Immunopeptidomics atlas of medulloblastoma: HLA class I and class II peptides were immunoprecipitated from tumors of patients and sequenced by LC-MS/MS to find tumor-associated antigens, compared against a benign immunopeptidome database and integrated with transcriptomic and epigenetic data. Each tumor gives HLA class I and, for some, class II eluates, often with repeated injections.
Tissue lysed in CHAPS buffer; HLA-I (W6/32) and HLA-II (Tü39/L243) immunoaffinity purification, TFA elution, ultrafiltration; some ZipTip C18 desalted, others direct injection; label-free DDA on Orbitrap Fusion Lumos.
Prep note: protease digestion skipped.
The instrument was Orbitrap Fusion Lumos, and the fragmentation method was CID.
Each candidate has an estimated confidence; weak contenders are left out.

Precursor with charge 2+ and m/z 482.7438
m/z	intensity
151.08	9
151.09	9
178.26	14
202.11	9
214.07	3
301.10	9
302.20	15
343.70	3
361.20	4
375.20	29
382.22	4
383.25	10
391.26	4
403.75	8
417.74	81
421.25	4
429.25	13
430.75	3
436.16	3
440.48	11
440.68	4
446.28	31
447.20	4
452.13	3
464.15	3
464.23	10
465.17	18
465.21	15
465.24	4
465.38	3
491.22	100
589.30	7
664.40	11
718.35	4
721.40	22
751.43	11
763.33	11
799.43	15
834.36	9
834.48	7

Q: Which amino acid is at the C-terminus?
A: Methionine, written M.

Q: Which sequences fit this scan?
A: FVGAVDPIM(ox)
Chance of being right: 99%

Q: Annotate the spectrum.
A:
b4: 375.20
y4: 491.22
b6: 589.30
y7: 718.35
b8: 799.43

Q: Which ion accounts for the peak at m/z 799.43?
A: The signal at m/z 799.43 corresponds to b8, namely the first 8 residues (FVGAVDPI), charge 1+.

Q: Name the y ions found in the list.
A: y4 and y7.

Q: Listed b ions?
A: b4, b6 and b8.